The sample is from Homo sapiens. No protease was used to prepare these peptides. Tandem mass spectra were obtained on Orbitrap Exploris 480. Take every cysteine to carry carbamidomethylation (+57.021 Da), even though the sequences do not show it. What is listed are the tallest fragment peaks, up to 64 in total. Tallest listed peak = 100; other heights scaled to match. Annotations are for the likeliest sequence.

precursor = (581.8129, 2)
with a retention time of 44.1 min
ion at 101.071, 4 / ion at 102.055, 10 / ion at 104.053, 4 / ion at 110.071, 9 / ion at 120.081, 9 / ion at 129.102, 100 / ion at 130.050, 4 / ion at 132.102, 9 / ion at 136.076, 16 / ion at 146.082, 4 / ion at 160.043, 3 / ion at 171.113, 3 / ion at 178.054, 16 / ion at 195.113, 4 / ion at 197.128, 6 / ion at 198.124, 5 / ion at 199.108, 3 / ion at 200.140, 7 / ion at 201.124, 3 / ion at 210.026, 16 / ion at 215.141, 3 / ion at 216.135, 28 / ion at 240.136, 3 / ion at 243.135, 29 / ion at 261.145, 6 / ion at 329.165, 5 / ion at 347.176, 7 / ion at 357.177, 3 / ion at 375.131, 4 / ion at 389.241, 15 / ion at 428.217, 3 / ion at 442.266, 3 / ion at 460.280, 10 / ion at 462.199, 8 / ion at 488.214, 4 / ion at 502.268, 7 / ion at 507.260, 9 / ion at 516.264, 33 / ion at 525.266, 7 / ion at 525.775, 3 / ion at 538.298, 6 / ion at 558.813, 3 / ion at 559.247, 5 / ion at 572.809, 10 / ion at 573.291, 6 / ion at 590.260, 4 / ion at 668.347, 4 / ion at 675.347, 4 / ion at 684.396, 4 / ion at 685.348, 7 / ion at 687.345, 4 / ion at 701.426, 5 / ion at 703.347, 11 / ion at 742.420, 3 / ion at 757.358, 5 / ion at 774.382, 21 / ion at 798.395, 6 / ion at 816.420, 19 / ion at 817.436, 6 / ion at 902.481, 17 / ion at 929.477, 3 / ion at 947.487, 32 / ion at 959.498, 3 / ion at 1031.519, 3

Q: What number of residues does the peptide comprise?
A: The peptide has 10 residues.

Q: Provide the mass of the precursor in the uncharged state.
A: 1161.611 Da, calculated as (m/z − 1.00728) × 2.

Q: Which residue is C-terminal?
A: Residue: leucine or isoleucine (L/I).

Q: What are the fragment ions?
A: 132.10: y1 +L; 261.15: y2 +E; 389.24: y3 +K; 460.28: y4 +A; 701.43: y6 +QL; 947.49: y8 +MD; 538.30: y9(2+) +K; 216.14: b2 +SK; 347.18: b3 +M; 462.20: b4 +D; 590.26: b5 +Q; 703.35: b6 +L; 774.38: b7 +A; 902.48: b8 +K; 1031.52: b9 +E; 516.26: b9(2+); 243.14: y2-H2O; 442.27: y4-H2O; 684.40: y6-NH3; 929.48: y8-H2O; 198.12: b2-H2O; 199.11: b2-NH3; 329.17: b3-H2O; 757.36: b7-NH3; 507.26: b9-H2O(2+); 675.35: a6; 572.81: parent-H2O(2+); 573.29: parent-NH3(2+); 200.14: int. AK; 357.18: int. DQL; 375.13: int. MDQ; 428.22: int. DQLA; 101.07: Imm-Q; 102.06: Imm-E; 104.05: Imm-M

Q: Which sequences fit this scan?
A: SKMDQLAKEL - 0.99

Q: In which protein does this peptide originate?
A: Chromogranin-A (CHGA, P10645), residues 343 to 352.

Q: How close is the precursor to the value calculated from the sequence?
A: The calculated m/z equals 581.8105; accordingly, the error equals +4.2 ppm.